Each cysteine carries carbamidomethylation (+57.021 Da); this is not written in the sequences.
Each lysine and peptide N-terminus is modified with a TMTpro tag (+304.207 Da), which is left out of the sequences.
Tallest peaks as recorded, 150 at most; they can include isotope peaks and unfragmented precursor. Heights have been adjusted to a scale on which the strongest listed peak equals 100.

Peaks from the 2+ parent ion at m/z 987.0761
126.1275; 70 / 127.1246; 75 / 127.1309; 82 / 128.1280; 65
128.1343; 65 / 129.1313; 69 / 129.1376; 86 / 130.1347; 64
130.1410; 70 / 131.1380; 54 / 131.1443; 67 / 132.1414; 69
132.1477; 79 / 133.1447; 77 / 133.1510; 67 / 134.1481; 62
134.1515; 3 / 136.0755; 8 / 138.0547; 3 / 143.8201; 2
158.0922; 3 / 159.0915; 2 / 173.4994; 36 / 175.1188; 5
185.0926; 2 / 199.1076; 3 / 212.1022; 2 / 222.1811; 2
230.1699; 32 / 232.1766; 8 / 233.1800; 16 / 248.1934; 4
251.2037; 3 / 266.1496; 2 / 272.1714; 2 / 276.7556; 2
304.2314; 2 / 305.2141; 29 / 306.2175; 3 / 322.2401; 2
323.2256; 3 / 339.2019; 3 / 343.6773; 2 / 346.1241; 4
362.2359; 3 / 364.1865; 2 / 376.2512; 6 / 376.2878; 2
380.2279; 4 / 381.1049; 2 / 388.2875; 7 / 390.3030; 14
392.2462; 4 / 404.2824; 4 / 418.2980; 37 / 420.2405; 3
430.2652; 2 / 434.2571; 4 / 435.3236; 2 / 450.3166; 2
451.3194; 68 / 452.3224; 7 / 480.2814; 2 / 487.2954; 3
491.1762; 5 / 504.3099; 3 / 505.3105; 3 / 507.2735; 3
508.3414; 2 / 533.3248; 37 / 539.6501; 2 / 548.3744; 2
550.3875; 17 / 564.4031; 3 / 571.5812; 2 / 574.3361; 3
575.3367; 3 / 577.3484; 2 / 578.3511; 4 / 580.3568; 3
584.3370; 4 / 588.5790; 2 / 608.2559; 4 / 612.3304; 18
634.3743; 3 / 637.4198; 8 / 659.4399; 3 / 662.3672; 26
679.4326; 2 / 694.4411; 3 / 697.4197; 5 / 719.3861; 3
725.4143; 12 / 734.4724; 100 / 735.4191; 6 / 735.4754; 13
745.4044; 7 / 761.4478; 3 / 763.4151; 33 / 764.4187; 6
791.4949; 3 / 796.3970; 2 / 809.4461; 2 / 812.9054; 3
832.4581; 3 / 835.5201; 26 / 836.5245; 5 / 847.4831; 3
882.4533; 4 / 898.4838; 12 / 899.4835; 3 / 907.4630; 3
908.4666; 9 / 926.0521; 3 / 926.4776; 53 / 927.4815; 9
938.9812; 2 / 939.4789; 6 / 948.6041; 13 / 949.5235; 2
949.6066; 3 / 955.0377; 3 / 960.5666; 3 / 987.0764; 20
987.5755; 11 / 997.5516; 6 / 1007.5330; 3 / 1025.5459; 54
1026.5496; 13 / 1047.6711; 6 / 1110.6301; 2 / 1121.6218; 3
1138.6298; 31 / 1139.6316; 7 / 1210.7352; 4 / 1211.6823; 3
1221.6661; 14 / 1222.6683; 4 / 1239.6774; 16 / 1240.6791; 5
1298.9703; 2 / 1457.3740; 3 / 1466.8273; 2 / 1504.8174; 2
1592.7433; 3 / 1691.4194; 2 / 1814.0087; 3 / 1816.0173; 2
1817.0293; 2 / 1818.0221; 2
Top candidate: IDETYVLTPSVK
Probability: 99%
Modifications: only the fixed ones; Explained intensity: 84%; Cleavages seen: 11 of 11; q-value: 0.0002; From protein: Midasin (Mdn1, A0A0G2K9L9); Protein's organism: Rattus norvegicus; Order taken from the database: none
Identified fragments: y1 = 451.32 | y2 = 550.39 | y3 = 637.42 | y4 = 734.47 | y5 = 835.52 | y6 = 948.60 | y7 = 1047.67 | y8 = 1210.74 | b1 = 418.30 | b2 = 533.32 | b3 = 662.37 | b4 = 763.42 | b5 = 926.48 | b6 = 1025.55 | b7 = 1138.63 | b8 = 1239.68 | b4-H2O = 745.40 | b5-H2O = 908.47 | b6-H2O = 1007.53 | b8-H2O = 1221.67 | b11-H2O = 1504.82 | a1 = 390.30 | a3 = 634.37 | a4 = 735.42 | a5 = 898.48 | a6 = 997.55 | a7 = 1110.63 | a8 = 1211.68 | precursor^2+ = 987.08 | int(PS) = 185.09 | int(TP) = 199.11 | int(DET) = 346.12 | int(TYV) = 364.19 | imm Y = 136.08 | intact tag = 305.21 | reporter = 126.13 | reporter = 127.12 | reporter = 127.13 | reporter = 128.13 | reporter = 128.13 | reporter = 129.13 | reporter = 129.14 | reporter = 130.13 | reporter = 130.14 | reporter = 131.14 | reporter = 131.14 | reporter = 132.14 | reporter = 132.15 | reporter = 133.14 | reporter = 133.15 | reporter = 134.15 | reporter = 134.15 | intact tag 13C = 306.22 | y1 13C = 452.32 | y4 13C = 735.48 | b4 13C = 764.42 | y5 13C = 836.52 | a5 13C = 899.48 | b5 13C = 927.48 | y6 13C = 949.61 | precursor^2+ 13C = 987.58 | b6 13C = 1026.55 | b7 13C = 1139.63 | b8-H2O 13C = 1222.67 | b8 13C = 1240.68

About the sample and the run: Origin (species): Rattus norvegicus. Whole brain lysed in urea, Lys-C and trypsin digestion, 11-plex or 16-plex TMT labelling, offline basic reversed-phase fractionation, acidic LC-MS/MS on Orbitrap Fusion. Recorded for this sample: material: whole brain. The sample was digested using trypsin. Instrument: Orbitrap Fusion; fragmentation: HCD.